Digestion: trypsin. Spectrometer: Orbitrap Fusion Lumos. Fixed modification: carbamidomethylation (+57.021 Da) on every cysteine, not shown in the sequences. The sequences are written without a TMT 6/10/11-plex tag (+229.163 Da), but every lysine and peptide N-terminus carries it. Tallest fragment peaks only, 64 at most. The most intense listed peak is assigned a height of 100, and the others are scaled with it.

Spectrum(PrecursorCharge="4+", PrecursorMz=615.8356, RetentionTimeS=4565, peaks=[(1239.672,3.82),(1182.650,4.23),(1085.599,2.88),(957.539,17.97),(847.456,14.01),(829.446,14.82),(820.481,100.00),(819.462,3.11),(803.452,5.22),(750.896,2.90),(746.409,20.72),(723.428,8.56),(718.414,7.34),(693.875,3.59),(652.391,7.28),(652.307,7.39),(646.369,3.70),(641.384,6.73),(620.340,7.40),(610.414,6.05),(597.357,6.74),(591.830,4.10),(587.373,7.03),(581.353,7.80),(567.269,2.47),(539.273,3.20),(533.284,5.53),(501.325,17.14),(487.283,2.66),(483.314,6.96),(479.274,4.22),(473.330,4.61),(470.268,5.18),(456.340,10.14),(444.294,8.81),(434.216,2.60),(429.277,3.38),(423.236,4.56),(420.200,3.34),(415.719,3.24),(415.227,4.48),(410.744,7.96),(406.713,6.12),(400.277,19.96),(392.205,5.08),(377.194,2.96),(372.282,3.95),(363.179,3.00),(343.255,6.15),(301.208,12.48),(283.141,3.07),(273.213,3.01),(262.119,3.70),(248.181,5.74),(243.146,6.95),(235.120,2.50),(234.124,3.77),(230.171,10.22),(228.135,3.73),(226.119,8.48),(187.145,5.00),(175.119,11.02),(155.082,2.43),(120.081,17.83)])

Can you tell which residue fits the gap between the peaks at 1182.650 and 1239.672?
Gap of 57.022 observed, consistent with residue mass 57.021 for glycine (G).

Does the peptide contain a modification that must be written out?
No modification to report.

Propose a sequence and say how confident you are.
AVTNMTLNFGPQHPAAHGVLR
Match probability: 99%

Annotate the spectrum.
imm. F = 120.081, GP internal = 155.082, y1+ = 175.119, PQ internal = 226.119, LN internal = 228.135, cleaved tag = 230.171, NF-CO internal = 234.124, HP internal = 235.120, NF internal = 262.119, a1+ = 273.213, GPQ internal = 283.141, b1+ = 301.208, PQH internal = 363.179, a2+ = 372.282, HPAA internal = 377.194, b2+ = 400.277, y8++ = 410.744, GPQH internal = 420.200, QHPA internal = 434.216, y4+ = 444.294, a3+ = 473.330, y9++ = 479.274, b3-H2O+ = 483.314, b3+ = 501.325, PAAHGV internal = 533.284, y5+ = 581.353, y11++ = 591.830, b4-H2O+ = 597.357, y12++ = 620.340, y6+ = 652.391, y13++ = 693.875, a5+ = 718.414, y7+ = 723.428, b5+ = 746.409, y14++ = 750.896, y8-NH3+ = 803.452, a6+ = 819.462, y8+ = 820.481, b6-H2O+ = 829.446, b6+ = 847.456, y9+ = 957.539, y10+ = 1085.599, y11+ = 1182.650, y12+ = 1239.672

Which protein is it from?
NADH dehydrogenase [ubiquinone] iron-sulfur protein 2, mitochondrial (Ndufs2, Q91WD5), residues 76 to 96.

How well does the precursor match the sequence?
The error is +3.0 ppm, given a calculated m/z of 615.8337.